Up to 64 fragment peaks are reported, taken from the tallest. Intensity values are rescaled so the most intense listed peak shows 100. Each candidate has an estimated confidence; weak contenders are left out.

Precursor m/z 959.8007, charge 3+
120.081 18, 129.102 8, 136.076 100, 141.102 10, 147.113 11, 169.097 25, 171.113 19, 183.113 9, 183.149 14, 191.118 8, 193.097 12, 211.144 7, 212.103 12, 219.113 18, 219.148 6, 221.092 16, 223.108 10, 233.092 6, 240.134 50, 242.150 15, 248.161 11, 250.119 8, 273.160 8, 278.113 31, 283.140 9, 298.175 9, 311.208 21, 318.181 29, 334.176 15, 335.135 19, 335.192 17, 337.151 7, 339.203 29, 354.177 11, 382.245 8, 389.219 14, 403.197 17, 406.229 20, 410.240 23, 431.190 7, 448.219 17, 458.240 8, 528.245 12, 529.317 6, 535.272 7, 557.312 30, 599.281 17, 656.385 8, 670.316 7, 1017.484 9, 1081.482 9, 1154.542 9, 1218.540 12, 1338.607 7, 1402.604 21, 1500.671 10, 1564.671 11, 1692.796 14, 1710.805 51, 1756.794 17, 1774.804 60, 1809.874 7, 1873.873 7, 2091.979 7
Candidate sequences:
* IGYNPAAVAFVPISGW(+15.99)HGDNM(+15.99)LEASTK: 70%
Observed mass: 2876.380 Da
Marked peaks: 120.08 (Imm-F); 129.10 (y1-H2O); 136.08 (Imm-Y); 141.10 (int(PA-CO)); 147.11 (y1); 169.10 (int(PA)); 171.11 (b2); 183.15 (int(PI-CO)); 191.12 (int(AF-CO)); 193.10 (int(GY-CO)); 211.14 (int(PI)); 212.10 (int(NP)); 219.11 (int(AF)); 221.09 (int(GY)); 240.13 (int(PAA)); 242.15 (int(AAV)); 248.16 (y2); 250.12 (int(YN-CO)); 278.11 (int(YN)); 283.14 (int(NPA)); 298.18 (int(PIS)); 318.18 (int(VAF)); 334.18 (b3); 335.14 (int(GYN)); 335.19 (y3); 339.20 (int(PAAV)); 354.18 (int(NPAA)); 389.22 (int(AVAF)); 406.23 (y4); 410.24 (int(PAAVA)); 431.19 (b4-NH3); 448.22 (b4); 528.25 (b5-NH3); 535.27 (y5); 557.31 (int(PAAVAF)); 599.28 (b6-NH3); 670.32 (b7-NH3); 1017.48 (y10-CH4SO); 1081.48 (y10); 1154.54 (y11-CH4SO); 1218.54 (y11); 1402.60 (y12-H2O); 1500.67 (y14-CH4SO); 1564.67 (y14); 1710.81 (y16-CH4SO); 1756.79 (y16-H2O); 1774.80 (y16); 1809.87 (y17-CH4SO); 1873.87 (y17); 2091.98 (y19)

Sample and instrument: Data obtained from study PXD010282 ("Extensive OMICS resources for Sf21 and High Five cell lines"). Organisms in this study: Spodoptera frugiperda and Trichoplusia ni. Sample conditions: strain: Sf21; material: cells; extract: tryptic peptides, high pH reversed-phase prefractionated; method: MaxQuant Andromeda peak list, HCD FTMS. Protease used: trypsin. Multiply charged fragments may be listed at their singly charged m/z, since the data were charge-deconvoluted.